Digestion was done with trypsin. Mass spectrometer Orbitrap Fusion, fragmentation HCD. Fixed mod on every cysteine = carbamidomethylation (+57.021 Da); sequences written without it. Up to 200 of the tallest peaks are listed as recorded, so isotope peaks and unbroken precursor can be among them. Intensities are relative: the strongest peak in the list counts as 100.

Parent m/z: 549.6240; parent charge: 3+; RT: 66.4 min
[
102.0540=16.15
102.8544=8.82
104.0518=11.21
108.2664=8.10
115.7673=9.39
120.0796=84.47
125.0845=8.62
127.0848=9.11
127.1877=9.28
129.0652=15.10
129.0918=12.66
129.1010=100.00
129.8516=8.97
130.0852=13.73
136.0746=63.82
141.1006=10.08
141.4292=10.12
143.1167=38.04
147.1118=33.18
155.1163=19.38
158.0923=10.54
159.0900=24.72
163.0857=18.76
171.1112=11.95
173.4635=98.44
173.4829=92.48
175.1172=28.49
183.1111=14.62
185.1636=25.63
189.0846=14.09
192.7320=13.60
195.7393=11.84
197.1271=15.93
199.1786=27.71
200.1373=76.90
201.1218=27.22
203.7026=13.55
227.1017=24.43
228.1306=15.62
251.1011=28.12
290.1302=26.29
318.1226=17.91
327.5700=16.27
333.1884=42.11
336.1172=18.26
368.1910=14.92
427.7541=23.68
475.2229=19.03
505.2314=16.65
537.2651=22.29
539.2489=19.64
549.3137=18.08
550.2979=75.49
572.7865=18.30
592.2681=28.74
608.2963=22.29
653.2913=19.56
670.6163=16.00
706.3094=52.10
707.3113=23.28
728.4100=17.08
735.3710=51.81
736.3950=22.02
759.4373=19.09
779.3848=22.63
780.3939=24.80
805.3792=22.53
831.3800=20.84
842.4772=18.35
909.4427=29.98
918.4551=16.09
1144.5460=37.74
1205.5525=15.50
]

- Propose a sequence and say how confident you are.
  #1 NLFKPELVNSGDWK, probability 99%

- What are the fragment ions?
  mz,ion
147.1118,y1
333.1884,y2
505.2314,y4
592.2681,y5
706.3094,y6
805.3792,y7
918.4551,y8
1144.5460,y10
572.7865,y10^2+
228.1306,b2
842.4772,b7
129.1010,y1-18
130.0852,y1-17
200.1373,a2
102.0540,immonium E
120.0796,immonium F
159.0900,immonium W
707.3113,y6 isotope